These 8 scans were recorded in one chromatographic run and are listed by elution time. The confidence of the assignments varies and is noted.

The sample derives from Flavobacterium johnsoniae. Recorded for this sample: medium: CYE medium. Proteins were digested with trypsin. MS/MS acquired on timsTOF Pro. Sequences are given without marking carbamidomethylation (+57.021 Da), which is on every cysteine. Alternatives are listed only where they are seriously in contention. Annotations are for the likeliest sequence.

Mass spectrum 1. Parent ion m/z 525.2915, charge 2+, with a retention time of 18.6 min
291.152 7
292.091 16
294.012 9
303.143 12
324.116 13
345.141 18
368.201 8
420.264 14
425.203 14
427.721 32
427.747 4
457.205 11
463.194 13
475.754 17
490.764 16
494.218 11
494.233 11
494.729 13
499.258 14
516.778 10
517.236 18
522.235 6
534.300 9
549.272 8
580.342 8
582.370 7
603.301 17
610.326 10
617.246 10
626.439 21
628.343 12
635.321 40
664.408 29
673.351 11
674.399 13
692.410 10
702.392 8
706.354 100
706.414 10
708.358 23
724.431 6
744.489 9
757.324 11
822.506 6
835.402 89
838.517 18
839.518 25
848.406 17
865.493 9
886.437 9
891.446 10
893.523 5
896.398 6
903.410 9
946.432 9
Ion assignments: no ion series assigned
Call: none found
Seems to contain ions of: NTEAIMTDR (2+, m/z 525.75): b(3) 345.14, y(4) 522.24, y(5) 635.32, y(6) 706.35, y(7) 835.40

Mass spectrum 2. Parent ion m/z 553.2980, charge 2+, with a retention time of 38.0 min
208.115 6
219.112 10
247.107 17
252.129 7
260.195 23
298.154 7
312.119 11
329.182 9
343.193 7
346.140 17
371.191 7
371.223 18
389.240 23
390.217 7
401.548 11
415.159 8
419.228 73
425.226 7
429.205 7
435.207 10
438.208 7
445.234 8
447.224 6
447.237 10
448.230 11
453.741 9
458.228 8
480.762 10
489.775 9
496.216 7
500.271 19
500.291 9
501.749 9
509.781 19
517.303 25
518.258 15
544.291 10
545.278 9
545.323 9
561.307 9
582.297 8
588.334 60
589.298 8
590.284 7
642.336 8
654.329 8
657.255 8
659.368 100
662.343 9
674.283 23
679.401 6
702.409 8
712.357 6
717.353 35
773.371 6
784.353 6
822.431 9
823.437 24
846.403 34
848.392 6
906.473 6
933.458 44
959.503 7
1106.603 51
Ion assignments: no ion series assigned
Call: not identified

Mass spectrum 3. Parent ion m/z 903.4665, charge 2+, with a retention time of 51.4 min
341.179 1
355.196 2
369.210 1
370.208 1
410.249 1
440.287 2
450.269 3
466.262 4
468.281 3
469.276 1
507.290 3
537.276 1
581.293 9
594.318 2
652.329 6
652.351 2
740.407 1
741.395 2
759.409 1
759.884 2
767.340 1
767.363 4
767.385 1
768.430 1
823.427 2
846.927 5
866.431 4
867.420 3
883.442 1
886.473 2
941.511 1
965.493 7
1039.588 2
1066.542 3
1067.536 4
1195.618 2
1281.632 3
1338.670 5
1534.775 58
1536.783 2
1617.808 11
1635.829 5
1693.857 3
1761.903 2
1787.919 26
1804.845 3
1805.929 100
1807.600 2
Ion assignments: no ion series assigned
Call: unknown

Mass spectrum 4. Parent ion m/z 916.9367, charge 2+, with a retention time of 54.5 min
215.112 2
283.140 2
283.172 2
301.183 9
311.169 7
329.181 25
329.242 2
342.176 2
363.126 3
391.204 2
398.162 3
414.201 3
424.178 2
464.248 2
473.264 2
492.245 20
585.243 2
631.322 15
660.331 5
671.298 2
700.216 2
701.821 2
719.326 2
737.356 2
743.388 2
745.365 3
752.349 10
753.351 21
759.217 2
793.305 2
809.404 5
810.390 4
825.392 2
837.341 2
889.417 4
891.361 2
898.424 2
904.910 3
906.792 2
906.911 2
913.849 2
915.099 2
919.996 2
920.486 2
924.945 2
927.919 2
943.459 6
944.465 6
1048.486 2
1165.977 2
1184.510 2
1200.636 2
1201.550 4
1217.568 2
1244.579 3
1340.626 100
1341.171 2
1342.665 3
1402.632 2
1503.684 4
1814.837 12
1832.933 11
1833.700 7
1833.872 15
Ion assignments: no ion series assigned
Call: unassigned
Seems to contain ions of: NTLYPANDPTNPDLMR (2+, m/z 916.44): b(3) 329.18, b(4) 492.25, y(5) 631.32, b(6) 660.33, y(6) 745.37, b(11) 1201.55, y(12) 1340.63, y(13) 1503.68

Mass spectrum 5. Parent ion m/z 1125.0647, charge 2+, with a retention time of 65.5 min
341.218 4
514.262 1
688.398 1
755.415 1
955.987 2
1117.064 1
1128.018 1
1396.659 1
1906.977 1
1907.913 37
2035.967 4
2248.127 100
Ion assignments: no ion series assigned
Call: no confident match

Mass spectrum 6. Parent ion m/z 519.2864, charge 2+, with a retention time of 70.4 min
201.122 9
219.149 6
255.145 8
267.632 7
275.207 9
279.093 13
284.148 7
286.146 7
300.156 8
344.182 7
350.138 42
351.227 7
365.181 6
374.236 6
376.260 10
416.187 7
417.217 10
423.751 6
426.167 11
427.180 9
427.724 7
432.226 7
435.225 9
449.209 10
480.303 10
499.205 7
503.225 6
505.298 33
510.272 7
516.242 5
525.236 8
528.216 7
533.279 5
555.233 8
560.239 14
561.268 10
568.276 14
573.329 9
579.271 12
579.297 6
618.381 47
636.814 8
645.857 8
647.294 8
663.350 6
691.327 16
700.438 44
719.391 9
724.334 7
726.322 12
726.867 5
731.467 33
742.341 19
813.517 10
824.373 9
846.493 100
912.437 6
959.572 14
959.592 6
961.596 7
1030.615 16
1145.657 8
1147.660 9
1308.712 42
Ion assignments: no ion series assigned
Call: unassigned
Seems to contain ions of: VFYDAIDIIETKK (3+, m/z 518.95): y(2) 275.21, y(4) 505.30, b(4) 525.24, y(5) 618.38, y(6) 731.47, y(7) 846.49, y(8) 959.57, y(9) 1030.62, y(11) 1308.71

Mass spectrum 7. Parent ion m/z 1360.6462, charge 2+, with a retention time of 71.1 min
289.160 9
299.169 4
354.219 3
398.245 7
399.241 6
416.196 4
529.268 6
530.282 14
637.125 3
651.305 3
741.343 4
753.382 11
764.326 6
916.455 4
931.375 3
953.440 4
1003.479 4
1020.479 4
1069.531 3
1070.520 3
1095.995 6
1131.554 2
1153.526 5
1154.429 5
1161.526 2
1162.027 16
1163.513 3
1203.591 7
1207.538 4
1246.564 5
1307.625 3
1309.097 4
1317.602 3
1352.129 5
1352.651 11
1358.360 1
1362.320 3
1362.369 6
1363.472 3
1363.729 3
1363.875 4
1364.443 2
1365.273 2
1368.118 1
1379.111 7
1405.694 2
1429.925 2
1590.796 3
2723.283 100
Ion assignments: no ion series assigned
Call: no reliable match
Seems to contain ions of: INAVMPDGTAVTTMDAQSYYTTVGGR (2+, m/z 1360.14): y(3) 289.16, b(3) 299.17, y(8) 916.46, y(9) 1003.48, b(11) 1069.53, y(12) 1317.60

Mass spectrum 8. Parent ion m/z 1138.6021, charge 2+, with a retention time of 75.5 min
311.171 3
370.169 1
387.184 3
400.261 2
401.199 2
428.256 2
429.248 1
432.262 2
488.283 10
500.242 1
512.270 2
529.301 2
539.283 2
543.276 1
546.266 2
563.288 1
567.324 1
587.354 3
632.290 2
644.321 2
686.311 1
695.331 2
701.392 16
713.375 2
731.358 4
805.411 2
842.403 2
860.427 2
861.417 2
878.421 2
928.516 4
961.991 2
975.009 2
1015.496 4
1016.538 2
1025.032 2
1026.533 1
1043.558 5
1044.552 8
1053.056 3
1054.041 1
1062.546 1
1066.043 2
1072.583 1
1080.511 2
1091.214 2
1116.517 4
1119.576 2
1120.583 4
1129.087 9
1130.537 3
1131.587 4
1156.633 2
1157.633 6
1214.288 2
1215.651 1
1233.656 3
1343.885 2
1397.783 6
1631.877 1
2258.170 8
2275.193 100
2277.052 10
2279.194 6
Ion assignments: no ion series assigned
Call: unidentified
Seems to contain ions of: VAGVTESSFQLIDNINVGGQVK (2+, m/z 1138.10): y(5) 488.28, y(6) 587.35, b(7) 644.32, y(7) 701.39, b(8) 731.36, b(9) 878.42, y(9) 928.52, y(11) 1156.63, y(13) 1397.78, y(15) 1631.88